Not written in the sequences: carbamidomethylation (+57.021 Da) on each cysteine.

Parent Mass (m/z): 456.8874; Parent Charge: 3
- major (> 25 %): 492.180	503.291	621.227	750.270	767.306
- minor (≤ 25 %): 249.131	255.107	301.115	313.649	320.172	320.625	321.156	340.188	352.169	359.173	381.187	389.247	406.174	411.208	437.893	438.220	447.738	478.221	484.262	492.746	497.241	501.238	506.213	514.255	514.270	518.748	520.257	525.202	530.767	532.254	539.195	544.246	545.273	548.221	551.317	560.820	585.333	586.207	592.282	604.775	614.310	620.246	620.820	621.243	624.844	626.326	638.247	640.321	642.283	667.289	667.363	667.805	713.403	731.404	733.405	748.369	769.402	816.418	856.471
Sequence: QNHEEEVNTLR (confidence 0.99)
Chemical formula: C55H89N19O22
Calculated mass: 1367.6430 Da
Mass error: -1.9 ppm
Explained intensity: 39%
Bonds covered: 5 of 10
Source protein: Keratin, type I cuticular Ha3-II (Krt33b, Q61897)
Species: Mus musculus
Assigned peaks: 503.291 is y4, 621.227 is b5-NH3, 750.270 is b6-NH3, 767.306 is b6, 492.180 is b4-NH3, 585.333 is y5-NH3, 713.403 is y6-H2O, 731.404 is y6, 389.247 is y3, 638.247 is b5, 255.107 is b4++, 620.246 is b5-H2O, 352.169 is a3

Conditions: organism=Mus musculus. Recorded for this sample: material: bone marrow myeloma cells; treatment: immunoprecipitation with anti-YBX1 antibody; extract: YBX1 immunoprecipitate, in-gel trypsin digest. The proteins were cleaved with trypsin. Spectra from Q Exactive HF, fragmentation method CID.